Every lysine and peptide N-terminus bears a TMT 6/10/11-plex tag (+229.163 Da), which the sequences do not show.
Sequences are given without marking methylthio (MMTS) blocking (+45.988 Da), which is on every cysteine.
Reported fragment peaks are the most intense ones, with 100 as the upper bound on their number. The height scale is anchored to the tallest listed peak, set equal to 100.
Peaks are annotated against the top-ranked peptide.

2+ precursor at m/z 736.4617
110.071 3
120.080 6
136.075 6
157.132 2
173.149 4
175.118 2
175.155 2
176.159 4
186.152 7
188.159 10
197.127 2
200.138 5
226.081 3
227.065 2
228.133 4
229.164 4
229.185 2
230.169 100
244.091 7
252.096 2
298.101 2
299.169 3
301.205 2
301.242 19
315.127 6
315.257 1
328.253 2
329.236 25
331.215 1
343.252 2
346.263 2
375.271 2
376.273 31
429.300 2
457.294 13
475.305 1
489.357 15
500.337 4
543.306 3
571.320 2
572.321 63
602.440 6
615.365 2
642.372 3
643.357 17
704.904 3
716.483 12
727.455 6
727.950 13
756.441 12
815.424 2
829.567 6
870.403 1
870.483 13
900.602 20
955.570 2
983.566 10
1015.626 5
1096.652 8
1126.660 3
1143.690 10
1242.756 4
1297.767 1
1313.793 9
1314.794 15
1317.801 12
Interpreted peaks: 376.273 -> y1; 489.357 -> y2; 602.440 -> y3; 716.483 -> y4; 829.567 -> y5; 900.602 -> y6; 1015.626 -> y7; 1143.690 -> y8; 329.236 -> b1; 457.294 -> b2; 572.321 -> b3; 643.357 -> b4; 756.441 -> b5; 870.483 -> b6; 983.566 -> b7; 1096.652 -> b8; 1126.660 -> y8-NH3; 301.242 -> a1; 429.300 -> a2; 615.365 -> a4; 955.570 -> a7; 727.455 -> precursor-H2O^2; 727.950 -> precursor-NH3^2; 200.138 -> int IN-CO; 228.133 -> int IN; 244.091 -> int QD; 299.169 -> int AIN; 315.127 -> int QDA; 230.169 -> cleaved tag
ID: VQDAINILK [0.99]
Mods: only the fixed ones
Mass error: -5.9 ppm
Share of listed intensity explained: 76%
Bonds covered: 8 of 8
Species: Rattus norvegicus
Observed mass: 1470.909 Da

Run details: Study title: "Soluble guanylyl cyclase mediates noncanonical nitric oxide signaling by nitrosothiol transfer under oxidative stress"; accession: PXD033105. The study's record names Mus musculus and Rattus norvegicus. Proteins were digested with trypsin. What were the spectra measured on? Q Exactive HF.